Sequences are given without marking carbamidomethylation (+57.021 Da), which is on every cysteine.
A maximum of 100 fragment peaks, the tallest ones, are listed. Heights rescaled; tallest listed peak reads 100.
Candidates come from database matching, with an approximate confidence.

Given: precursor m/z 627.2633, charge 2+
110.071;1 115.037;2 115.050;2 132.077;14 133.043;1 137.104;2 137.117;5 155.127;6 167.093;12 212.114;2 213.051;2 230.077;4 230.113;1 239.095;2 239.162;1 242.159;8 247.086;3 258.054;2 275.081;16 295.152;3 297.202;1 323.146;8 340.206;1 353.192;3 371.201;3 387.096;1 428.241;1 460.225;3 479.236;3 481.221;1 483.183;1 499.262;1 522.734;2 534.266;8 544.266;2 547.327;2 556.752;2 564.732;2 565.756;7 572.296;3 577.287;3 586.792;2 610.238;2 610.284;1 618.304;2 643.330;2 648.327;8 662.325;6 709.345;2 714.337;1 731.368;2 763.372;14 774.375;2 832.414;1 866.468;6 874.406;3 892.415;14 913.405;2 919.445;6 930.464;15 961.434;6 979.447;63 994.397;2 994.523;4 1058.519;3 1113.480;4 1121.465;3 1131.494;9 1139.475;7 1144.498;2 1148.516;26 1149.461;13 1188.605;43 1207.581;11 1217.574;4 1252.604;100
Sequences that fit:
1. NCSETQYESK[Label:13C(6)15N(2)]: 0.99
Modified residues: a heavy SILAC label on K10
Chemical formula: C43[13C]6H76N12[15N]2O22S
Precursor mass error: -0.1 ppm
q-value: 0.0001
Source protein: 14-3-3 protein gamma (YWHAG, P61981)
Observed mass: 1252.512 Da
Fragment annotation: {"133.043": "immonium C(cam)", "137.117": "y1-H2O", "155.127": "y1", "242.159": "y2", "247.086": "a2", "258.054": "b2-NH3", "275.081": "b2", "353.192": "y3-H2O", "371.201": "y3", "481.221": "y8-H2O^2+", "534.266": "y4", "662.325": "y5", "763.372": "y6", "874.406": "y7-H2O", "892.415": "y7", "961.434": "y8-H2O", "979.447": "y8", "1121.465": "y9-H2O", "1139.475": "y9"}

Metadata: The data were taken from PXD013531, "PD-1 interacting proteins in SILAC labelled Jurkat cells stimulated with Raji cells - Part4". Sample: Homo sapiens. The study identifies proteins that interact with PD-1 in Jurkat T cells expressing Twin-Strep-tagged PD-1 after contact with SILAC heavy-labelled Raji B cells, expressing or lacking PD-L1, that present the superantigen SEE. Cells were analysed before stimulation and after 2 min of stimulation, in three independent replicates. The sample: strain: Jurkat T cells with heavy-labelled Raji B cells; material: PD-1-OST affinity-purified complexes from cell lysate; extract: Strep-Tactin affinity purification. Digest: trypsin. These spectra were measured on Orbitrap Fusion Lumos. The software merged each recognised isotope cluster into one peak at charge 1.